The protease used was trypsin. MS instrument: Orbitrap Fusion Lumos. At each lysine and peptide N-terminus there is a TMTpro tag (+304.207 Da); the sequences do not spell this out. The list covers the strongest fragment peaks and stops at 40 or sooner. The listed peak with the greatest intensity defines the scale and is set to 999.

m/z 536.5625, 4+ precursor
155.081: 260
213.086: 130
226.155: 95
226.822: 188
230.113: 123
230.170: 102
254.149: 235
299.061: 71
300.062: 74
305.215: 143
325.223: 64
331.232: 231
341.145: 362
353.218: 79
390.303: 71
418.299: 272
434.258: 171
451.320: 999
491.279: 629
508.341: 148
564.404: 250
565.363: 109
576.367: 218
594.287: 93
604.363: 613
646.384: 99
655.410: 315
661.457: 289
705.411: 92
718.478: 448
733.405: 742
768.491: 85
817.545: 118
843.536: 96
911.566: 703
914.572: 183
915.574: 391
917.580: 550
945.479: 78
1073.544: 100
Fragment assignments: y1 at 451.320 | b4 at 733.405 | b2 at 491.279 | b3 at 604.363 | y4 at 718.478 | internal PDQ at 341.145 | y3 at 661.457 | internal PG at 155.081 | y2 at 564.404 | internal PGV at 254.149 | y3²⁺ at 331.232 | a3 at 576.367 | b1 at 434.258 | whole tag at 305.215 | internal PD at 213.086 | y5 at 817.545 | b7 at 1073.544 | internal PDQPGV at 594.287 | a4 at 705.411 | internal PGVV at 353.218 | b6 at 945.479
ID: EGIEPDQPGVVGPIK
Assignment confidence: 99%
Mods: only the fixed ones
Chemical formula: C84[13C]14H161N19[15N]4O29
Calculated monoisotopic mass: 2142.2182 Da
Explained intensity: 63%
Cleavages seen: 11 of 14
Neutral mass: 2142.221 Da